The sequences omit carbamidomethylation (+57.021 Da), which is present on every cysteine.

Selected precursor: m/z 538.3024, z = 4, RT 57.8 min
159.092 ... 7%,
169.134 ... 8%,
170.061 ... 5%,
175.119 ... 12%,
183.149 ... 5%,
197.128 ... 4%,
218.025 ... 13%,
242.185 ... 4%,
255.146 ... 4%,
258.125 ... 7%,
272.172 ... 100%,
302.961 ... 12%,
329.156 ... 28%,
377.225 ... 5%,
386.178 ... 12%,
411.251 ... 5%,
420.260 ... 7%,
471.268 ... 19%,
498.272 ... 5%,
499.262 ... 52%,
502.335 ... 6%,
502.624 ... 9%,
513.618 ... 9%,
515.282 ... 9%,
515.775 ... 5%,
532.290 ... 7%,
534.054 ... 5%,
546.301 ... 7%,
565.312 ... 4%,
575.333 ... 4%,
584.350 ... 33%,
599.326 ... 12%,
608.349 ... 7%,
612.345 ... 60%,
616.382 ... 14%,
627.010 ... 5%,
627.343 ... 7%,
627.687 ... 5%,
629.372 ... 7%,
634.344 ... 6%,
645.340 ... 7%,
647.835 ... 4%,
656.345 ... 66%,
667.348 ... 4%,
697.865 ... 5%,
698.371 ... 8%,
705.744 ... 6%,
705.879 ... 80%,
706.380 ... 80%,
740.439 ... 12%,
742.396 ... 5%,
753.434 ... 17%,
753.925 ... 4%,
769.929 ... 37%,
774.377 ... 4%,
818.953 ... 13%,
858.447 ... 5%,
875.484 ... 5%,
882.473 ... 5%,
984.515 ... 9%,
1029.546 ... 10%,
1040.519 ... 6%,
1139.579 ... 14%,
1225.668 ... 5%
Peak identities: 175.119: y1, 242.185: int. IK, 255.146: y2-NH3, 272.172: y2, 329.156: b3, 386.178: b4, 411.251: b8-H2O 2+, 420.260: b8 2+, 471.268: a5, 499.262: b5, 502.624: b14 3+, 513.618: y13 3+, 534.054: p-NH3 4+, 546.301: b15 3+, 575.333: b11-NH3 2+, 584.350: a6, 599.326: y10 2+, 612.345: b6, 627.010: b17 3+, 627.343: b17 3+ M+1, 645.340: y5, 647.835: y11-NH3 2+, 656.345: y11 2+, 705.879: y12 2+, 706.380: y12 2+ M+1, 740.439: b7, 753.434: b14 2+, 769.929: y13 2+, 774.377: y6, 818.953: b15 2+, 875.484: b16 2+, 984.515: y8
Top candidate: RGN(+0.98)GLIKVNGRPLEMIEPR
Confidence: good
Modified residues: deamidation on N3
Calculated monoisotopic mass: 2149.1790 Da
Intensity explained: 77%
Cleavages seen: 14 of 18
Protein's organism: Homo sapiens
Precursor neutral mass: 2149.180 Da

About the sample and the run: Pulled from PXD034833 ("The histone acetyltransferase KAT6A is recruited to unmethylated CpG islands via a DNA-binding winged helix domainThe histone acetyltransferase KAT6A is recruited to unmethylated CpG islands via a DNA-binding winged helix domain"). Sample source (organism): Homo sapiens. Recorded for this sample: strain: HEK293; material: cells; extract: FLAG immunoprecipitation. Protease used: trypsin. Run on Q Exactive HF, fragmented with HCD.